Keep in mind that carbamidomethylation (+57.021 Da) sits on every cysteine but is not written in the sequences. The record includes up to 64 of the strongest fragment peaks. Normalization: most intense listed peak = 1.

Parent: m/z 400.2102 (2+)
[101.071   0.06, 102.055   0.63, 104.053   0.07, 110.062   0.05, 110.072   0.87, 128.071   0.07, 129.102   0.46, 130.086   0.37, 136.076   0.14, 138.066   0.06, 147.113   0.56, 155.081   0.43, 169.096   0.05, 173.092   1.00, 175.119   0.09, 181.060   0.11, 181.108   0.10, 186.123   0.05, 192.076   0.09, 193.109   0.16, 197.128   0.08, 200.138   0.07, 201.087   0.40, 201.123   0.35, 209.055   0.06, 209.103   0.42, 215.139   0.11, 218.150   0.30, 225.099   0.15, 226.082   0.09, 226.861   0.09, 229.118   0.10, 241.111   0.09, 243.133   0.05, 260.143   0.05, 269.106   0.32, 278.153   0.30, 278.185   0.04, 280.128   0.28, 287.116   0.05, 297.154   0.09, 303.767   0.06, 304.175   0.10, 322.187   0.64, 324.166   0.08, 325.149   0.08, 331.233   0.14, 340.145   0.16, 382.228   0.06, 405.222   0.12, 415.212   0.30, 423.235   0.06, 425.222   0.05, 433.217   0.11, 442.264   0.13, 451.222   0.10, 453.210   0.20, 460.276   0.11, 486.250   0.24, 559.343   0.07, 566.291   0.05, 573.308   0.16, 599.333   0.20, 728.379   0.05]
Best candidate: AELAHMK
Probability: 99%
Alternatives: none in contention
Share of listed intensity explained: 52%
Order not fixed by the main ion series: none
Peak labels: 102.055 imm. E | 104.053 imm. M | 110.072 imm. H | 129.102 y1-H2O | 130.086 y1-NH3 | 147.113 y1 | 173.092 a2 | 201.087 b2 | 260.143 y2-H2O | 278.153 y2 | 322.187 int LAH | 340.145 int AHM | 415.212 y3 | 486.250 y4 | 599.333 y5 | 728.379 y6

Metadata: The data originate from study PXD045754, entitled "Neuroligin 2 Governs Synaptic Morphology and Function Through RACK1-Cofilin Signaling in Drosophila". The sample derives from Drosophila melanogaster. Recorded for this sample: extract: affinity pull-down. Peptides were produced with trypsin as the protease. Spectra from Q Exactive, fragmentation method HCD.